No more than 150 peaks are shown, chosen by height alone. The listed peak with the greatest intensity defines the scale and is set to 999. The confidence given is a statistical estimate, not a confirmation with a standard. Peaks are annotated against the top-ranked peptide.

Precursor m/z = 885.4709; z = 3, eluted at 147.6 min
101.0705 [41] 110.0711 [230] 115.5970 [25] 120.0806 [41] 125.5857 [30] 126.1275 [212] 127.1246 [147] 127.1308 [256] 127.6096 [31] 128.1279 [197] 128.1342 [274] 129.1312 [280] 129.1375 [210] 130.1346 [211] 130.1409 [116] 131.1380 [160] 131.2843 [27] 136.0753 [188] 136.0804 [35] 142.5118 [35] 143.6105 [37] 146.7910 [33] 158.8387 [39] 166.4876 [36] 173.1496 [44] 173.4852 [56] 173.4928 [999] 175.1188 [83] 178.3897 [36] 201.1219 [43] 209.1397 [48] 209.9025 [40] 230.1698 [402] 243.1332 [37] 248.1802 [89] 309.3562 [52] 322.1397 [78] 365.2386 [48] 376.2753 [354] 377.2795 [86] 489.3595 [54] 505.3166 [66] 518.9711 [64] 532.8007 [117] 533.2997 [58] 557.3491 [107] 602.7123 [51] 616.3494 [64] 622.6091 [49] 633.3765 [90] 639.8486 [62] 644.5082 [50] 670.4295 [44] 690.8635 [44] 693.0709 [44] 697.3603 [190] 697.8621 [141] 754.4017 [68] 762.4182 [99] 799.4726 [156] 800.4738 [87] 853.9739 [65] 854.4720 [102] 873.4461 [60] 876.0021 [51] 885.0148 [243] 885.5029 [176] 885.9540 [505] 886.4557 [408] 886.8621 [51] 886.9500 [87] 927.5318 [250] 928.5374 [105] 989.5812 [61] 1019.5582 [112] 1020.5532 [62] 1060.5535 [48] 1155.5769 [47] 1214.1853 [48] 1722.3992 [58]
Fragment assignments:
| m/z | ion |
|---|---|
| 101.0705 | imm. Q |
| 110.0711 | imm. H |
| 126.1275 | tag reporter |
| 127.1246 | tag reporter |
| 127.1308 | tag reporter |
| 128.1279 | tag reporter |
| 128.1342 | tag reporter |
| 129.1312 | tag reporter |
| 129.1375 | tag reporter |
| 130.1346 | tag reporter |
| 130.1409 | tag reporter |
| 131.1380 | tag reporter |
| 230.1698 | cleaved tag |
| 376.2753 | y1 |
| 377.2795 | y1 M+1 |
| 505.3166 | y2 |
| 532.8007 | b6²⁺ |
| 533.2997 | b6²⁺ M+1 |
| 557.3491 | b2 |
| 616.3494 | y3-NH3 |
| 633.3765 | y3 |
| 639.8486 | b8²⁺ |
| 670.4295 | b3 |
| 697.3603 | b9²⁺ |
| 697.8621 | b9²⁺ M+1 |
| 762.4182 | y4 |
| 799.4726 | b4 |
| 800.4738 | b4 M+1 |
| 927.5318 | b5 |
| 928.5374 | b5 M+1 |
| 1019.5582 | y7 |
| 1020.5532 | y7 M+1 |
Leading candidate: (tmt)-VK(succ)LEQHVDDLEGSLEQEK(tmt) [0.85]; alternatively anything else [0.15]
Mods: a TMT 6/10/11-plex tag on the N-terminus, succinylation on K2 and a TMT 6/10/11-plex tag on K18
Molecular formula: C109[13C]8H190N26[15N]2O41
Explained intensity: 52%
Observed mass: 2653.391 Da

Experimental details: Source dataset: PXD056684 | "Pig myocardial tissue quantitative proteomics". Source organism: Sus scrofa domesticus. Experimental condition: strain: Large White; material: myocardial tissue. Enzymatic digestion was performed using trypsin. Measured on Orbitrap Fusion (HCD).